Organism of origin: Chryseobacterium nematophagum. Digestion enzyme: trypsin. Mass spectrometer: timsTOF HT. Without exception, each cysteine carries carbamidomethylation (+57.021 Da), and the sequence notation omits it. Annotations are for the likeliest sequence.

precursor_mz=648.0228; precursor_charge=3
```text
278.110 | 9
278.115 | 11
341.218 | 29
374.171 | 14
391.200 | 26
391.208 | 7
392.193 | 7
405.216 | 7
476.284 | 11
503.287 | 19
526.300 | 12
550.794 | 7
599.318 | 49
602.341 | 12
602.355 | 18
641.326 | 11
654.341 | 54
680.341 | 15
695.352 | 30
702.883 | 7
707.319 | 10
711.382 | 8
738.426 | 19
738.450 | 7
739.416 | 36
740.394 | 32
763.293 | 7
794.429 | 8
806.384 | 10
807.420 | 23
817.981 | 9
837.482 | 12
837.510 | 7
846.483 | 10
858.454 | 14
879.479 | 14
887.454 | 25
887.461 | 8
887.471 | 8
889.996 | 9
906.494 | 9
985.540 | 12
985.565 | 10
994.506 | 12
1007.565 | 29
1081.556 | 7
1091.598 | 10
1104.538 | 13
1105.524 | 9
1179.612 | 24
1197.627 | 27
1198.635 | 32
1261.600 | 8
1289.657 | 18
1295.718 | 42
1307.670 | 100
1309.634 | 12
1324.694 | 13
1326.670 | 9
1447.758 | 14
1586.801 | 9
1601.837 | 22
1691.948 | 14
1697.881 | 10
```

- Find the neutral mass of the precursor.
  Computed: 1941.047 Da. Method: (m/z − 1.00728) × 3.

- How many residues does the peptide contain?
  Length: 17 residues.

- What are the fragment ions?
  b3 = 341.22, internal-LNY = 391.20, internal-YIQ = 405.22, y5 = 503.29, y10++ = 550.79, y11++ = 599.32, y6 = 602.36, y12-H2O++ = 654.34, internal-PDFVHV = 695.35, b12-H2O++ = 711.38, y7 = 739.42, y15++ = 858.45, y9 = 985.54, y11-H2O = 1179.61, y11 = 1197.63, y11 M+1 = 1198.64, y12-H2O = 1307.67, y14 = 1601.84, y15-H2O = 1697.88

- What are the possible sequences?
  LLNYIQPDFVHVLAN(deam)GK (probable, 90%)